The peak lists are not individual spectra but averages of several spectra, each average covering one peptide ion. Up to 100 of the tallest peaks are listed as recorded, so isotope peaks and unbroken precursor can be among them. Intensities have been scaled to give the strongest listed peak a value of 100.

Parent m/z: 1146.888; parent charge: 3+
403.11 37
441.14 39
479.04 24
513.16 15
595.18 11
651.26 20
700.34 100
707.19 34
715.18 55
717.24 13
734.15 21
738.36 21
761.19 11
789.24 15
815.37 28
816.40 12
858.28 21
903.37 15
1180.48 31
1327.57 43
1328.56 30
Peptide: DSM[Oxidation]EDLVSAPLPVEDALISLFDYSDPTVQQK
Confidence in the match: weak
Interpreted peaks:
  403.11 y3
  700.34 y6
  815.37 y7
  1180.48 y10
  1327.57 y11
  479.04 b4
  707.19 b6
  789.24 b7-NH3
  816.40 y7 isotope
  1328.56 y11 isotope

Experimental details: The sample is from Zea mays. MS2 fragmentation method: HCD. Fragment m/z values are accurate only to about 0.5.